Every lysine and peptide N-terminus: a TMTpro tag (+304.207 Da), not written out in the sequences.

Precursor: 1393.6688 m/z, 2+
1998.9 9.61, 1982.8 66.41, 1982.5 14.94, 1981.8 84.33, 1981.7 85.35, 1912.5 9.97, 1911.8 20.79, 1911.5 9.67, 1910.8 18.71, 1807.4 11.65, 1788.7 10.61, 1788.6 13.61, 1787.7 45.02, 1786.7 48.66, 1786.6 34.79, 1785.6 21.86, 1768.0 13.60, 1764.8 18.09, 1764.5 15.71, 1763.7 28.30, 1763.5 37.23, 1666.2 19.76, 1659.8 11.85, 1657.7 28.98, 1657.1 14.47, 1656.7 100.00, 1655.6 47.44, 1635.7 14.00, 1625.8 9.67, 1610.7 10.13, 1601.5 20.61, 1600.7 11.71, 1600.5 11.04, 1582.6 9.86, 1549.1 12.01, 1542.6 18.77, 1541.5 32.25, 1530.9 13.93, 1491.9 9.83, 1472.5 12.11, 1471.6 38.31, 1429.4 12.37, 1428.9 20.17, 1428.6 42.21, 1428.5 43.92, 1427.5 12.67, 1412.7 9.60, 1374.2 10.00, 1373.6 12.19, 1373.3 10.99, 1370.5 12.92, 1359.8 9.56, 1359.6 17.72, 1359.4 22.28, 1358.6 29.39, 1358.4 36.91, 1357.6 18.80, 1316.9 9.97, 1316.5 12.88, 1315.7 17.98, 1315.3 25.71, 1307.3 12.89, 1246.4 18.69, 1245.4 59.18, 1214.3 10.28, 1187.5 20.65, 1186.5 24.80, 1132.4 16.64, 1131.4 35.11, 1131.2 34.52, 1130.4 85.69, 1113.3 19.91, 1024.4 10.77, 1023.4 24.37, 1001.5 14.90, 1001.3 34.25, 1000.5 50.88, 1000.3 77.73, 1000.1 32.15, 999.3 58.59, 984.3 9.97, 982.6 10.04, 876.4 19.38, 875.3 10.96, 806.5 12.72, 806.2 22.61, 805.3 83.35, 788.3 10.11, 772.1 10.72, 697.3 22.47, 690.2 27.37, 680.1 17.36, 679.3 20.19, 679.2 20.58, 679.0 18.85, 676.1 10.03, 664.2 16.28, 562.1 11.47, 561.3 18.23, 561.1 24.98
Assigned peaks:
  561.1 y4
  999.3 y8
  1130.4 y9 +M
  1245.4 y10 +N[+0.9840]
  1358.4 y11 +L
  1471.6 y12 +I
  1600.7 y13 +E
  1763.7 y14 +Y
  1910.8 y15 +F
  1981.7 y16 +A
  690.2 b3 +EQQ
  805.3 b4 +N[+0.9840]
  876.4 b5 +A
  1023.4 b6 +F
  1186.5 b7 +Y
  1315.3 b8 +E
  1428.5 b9 +I
  1656.7 b11 +LN[+0.9840]
  1998.9 b14 +MPN
  1582.6 y13-H2O
  788.3 y6 or b4-NH3
  1113.3 y9-NH3 or y18(2+)
  806.2 b4 iso1
  1024.4 b6 iso1
  1131.2 y9 iso1
  1187.5 b7 iso1
  1246.4 y10 iso1
  1472.5 y12 iso1
  1764.5 y14 iso1
Rank 1: EQQN[+0.9840]AFYEILN[+0.9840]MPNLNEEQR - 45%; alternatively EQQN[+0.9840]AFYEILNMPN[+0.9840]LNEEQR - 25%; alternatively EQQN[+0.9840]AFYEILNMPNLN[+0.9840]EEQR - 20%
The fragments leave the site open.
Taxon: Staphylococcus aureus
Measured neutral mass: 2785.323 Da

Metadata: The biological material was derived from Homo sapiens. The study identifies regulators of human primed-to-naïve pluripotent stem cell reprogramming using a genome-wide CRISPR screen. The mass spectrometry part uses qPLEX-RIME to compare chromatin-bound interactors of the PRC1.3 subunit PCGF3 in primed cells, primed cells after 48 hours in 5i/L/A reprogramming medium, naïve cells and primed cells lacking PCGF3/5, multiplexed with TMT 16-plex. Experimental condition: material: pluripotent stem cell chromatin; extract: anti-PCGF3+5 chromatin immunoprecipitation (RIME). The peptides come from proteins digested with trypsin. For these measurements the instrument was Orbitrap Fusion Lumos and fragmentation was done by CID. Fragment tolerance: 0.5 m/z.